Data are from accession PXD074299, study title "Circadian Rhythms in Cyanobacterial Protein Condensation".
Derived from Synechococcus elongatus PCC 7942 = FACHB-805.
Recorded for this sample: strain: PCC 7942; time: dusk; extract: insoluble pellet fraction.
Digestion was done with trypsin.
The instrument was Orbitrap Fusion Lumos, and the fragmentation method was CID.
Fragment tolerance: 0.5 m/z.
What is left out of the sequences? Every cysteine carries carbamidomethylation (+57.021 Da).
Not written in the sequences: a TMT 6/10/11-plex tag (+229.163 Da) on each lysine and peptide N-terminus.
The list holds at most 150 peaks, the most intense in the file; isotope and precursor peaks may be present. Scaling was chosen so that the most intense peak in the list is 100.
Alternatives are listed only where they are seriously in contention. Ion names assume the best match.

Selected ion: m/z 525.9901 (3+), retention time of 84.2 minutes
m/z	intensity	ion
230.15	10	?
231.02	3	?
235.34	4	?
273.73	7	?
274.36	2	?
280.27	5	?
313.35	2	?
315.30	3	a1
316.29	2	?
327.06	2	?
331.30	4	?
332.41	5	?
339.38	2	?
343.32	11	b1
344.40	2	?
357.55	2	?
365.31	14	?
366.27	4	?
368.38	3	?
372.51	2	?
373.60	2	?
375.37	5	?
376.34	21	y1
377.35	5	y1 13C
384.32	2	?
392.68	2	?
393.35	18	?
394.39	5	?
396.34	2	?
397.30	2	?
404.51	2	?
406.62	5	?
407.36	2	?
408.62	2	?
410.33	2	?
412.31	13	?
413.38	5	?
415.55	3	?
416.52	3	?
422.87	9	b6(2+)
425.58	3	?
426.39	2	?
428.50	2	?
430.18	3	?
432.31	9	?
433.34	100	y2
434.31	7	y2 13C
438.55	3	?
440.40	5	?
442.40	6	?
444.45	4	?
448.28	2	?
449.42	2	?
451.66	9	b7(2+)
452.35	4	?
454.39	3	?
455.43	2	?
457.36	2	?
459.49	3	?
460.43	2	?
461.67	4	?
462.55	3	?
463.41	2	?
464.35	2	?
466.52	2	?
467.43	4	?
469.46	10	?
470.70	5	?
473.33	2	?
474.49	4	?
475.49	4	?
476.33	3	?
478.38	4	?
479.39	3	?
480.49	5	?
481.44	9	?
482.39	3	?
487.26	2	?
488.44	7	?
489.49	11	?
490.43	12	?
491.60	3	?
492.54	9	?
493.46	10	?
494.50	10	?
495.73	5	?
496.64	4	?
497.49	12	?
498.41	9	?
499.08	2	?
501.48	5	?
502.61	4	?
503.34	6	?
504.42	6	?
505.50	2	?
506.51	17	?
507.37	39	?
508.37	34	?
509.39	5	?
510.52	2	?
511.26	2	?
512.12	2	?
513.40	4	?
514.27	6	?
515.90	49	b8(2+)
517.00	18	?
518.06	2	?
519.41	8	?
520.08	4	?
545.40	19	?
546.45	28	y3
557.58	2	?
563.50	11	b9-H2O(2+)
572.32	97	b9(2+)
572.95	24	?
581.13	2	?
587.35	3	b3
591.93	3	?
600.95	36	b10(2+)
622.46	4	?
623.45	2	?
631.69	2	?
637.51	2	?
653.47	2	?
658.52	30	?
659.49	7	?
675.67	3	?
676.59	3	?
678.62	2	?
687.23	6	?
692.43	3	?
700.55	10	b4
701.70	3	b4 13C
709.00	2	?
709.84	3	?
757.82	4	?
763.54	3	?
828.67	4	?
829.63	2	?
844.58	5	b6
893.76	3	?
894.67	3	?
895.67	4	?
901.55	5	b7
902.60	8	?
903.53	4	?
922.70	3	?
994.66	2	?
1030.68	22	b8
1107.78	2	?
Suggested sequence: LMLLGSGELGK
Est. probability: 0.99
Lower-ranked matches: none
Formula: C65[13C]8H128N14[15N]2O19S
Calculated mass: 1574.9471 Da
Mass error: +0.8 ppm
Matched intensity: 38%
Bonds covered: 8 of 10
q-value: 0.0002
Protein: Formate-dependent phosphoribosylglycinamide formyltransferase (purT, Q31QP9)
Precursor neutral mass: 1574.948 Da